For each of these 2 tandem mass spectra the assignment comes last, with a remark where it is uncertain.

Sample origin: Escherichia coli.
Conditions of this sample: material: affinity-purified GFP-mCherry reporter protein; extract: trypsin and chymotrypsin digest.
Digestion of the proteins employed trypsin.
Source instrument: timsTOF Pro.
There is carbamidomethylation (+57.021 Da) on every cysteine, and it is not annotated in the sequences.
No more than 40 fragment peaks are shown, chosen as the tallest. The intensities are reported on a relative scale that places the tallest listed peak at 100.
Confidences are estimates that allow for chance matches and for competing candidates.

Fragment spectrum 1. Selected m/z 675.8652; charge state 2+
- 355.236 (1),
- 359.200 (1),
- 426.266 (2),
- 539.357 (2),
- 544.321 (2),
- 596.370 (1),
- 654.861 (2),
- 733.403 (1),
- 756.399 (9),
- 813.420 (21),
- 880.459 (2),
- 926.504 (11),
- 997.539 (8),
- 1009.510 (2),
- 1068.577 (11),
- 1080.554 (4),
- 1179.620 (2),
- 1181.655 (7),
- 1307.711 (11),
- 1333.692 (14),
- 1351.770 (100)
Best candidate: K[Carbamyl]VAEFFGKEPR
Match confidence: outside chance
Other candidates: [Carbamyl]-KVAEFFGKEPR - outside chance
Ions assigned under the best match: 733.403: y6, 880.459: y7, 1009.510: y8, 1080.554: y9, 1179.620: y10

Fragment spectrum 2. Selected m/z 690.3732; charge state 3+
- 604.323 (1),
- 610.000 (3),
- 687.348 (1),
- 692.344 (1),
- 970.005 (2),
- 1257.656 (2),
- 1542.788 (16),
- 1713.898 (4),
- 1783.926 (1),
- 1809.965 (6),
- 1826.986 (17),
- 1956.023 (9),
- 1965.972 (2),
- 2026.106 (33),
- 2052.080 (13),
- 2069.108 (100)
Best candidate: IELK[Carbamyl]GIDFKEDGNILGHK
Match confidence: outside chance
Other candidates: [Carbamyl]-IELKGIDFKEDGNILGHK - outside chance
Ions assigned under the best match: 970.005: y17-NH3 2+, 1257.656: y11, 1542.788: y14, 1713.898: y15, 1809.965: y16-NH3, 1826.986: y16, 1956.023: y17, 2069.108: parent